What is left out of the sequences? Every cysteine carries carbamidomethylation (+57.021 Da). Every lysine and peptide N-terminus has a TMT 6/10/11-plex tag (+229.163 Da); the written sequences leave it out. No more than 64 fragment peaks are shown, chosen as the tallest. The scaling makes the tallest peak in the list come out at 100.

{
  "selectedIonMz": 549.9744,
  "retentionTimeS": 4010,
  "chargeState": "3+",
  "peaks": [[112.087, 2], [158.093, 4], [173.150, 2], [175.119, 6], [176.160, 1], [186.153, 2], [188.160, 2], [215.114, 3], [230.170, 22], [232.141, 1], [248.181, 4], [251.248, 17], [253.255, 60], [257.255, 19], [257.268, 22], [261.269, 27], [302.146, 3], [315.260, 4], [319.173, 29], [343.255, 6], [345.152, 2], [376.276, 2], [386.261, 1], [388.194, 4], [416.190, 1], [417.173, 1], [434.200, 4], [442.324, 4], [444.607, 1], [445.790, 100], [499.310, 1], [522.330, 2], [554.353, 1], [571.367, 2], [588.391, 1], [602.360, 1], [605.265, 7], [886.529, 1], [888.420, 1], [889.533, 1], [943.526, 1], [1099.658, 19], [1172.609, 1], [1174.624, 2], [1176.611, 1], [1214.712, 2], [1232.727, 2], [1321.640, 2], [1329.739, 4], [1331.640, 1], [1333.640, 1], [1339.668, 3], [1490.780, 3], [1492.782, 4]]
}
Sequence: LVEKDGNN[Deamidated]SGR (0.99)
Mods: deamidation on N8 | Precursor mass error: +1.2 ppm | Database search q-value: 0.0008 | From protein: Small ribosomal subunit protein eS19 (MGAL_10B044516, A0A8B6HL62) | Organism: Mytilus galloprovincialis | Residues the ladder does not order: K4-D5, G6-N7
Fragment matches: {"y3": 319.173, "tag ion": 230.170, "y6": 605.265, "y1": 175.119, "b1": 343.255, "b8": 1329.739, "y1-NH3": 158.093, "b2": 442.324, "y4": 434.200, "a1": 315.260, "y3-NH3": 302.146, "y2-NH3": 215.114, "b3": 571.367, "imm R-NH3": 112.087, "b7": 1214.712, "b5^2": 522.330, "y2": 232.141, "y4-NH3": 417.173, "y4-H2O": 416.190}

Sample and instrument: Species sampled: Mytilus galloprovincialis. Protein extraction, acetone precipitation, TCEP reduction, iodoacetamide alkylation, trypsin digestion, TMT10plex labelling, multiplexing and pre-fractionation into 8 fractions; LC-ESI-MS/MS on an LTQ Orbitrap Elite. Cleavage enzyme: trypsin. Acquired on LTQ Orbitrap Elite.